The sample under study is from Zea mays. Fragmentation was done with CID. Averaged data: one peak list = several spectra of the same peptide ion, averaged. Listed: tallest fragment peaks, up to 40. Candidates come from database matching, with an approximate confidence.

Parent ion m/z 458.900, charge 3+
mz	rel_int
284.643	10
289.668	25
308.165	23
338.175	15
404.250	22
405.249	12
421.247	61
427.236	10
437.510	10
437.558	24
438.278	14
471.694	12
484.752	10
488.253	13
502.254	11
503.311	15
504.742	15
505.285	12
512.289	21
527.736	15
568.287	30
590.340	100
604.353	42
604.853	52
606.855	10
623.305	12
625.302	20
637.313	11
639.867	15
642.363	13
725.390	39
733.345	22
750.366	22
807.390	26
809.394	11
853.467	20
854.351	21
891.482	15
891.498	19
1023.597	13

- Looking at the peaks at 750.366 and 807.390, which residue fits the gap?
  Between the peaks lies a gap of 57.024, matching glycine (G), for which the residue mass is 57.021.

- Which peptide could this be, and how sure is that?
  1. HGLIM[Oxidation]GC[Carbamidomethyl]SVTGVK (0.99)

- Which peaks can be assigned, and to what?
  b5++ at 284.643, b3 at 308.165, y4 at 404.250, y4 iso1 at 405.249, b4 at 421.247, p-CH4SO+++ at 437.558, y5 at 503.311, b10-H2O++ at 527.736, b5 at 568.287, y6 at 590.340, b6 at 625.302, y7-NH3 at 733.345, y7 at 750.366, y8 at 807.390, b8-H2O at 854.351

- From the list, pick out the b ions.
  b3, b4, b5 and b6.

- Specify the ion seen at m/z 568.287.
  Peak m/z 568.287 -> b5: the first 5 residues (HGLIM), charge 1+.